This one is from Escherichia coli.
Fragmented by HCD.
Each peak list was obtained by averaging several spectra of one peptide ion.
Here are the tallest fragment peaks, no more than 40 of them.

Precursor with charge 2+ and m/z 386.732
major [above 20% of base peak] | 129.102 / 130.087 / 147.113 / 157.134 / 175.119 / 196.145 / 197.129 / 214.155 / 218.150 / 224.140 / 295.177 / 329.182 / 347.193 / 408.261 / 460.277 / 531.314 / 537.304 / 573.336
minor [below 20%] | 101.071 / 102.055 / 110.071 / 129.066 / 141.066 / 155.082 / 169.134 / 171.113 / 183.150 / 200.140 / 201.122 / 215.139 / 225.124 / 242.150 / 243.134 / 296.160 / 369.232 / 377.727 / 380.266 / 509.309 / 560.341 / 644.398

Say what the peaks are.
101.071 a1
102.055 immonium E
129.102 y1-H2O
130.087 y1-NH3
147.113 y1
200.140 y2-H2O
201.122 y2-NH3
214.155 a2
215.139 internal-LE-CO
218.150 y2
224.140 b2-H2O
225.124 b2-NH3
242.150 b2
243.134 internal-LE
295.177 b3-H2O
296.160 b3-NH3
329.182 y3-H2O
347.193 y3
377.727 parent-H2O²⁺
408.261 b4-H2O
460.277 y4
531.314 y5
537.304 b5-H2O
644.398 y6

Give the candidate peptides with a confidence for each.
- QLALEAK	99%

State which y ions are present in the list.
y1, y2, y3, y4, y5 and y6.

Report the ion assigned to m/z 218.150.
At m/z 218.150 the ion is y2, which denotes the last 2 residues (AK), charge 1+.

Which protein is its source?
Chemotaxis protein CheA (cheA, P07363), residues 125 to 131.

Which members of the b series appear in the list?
b2.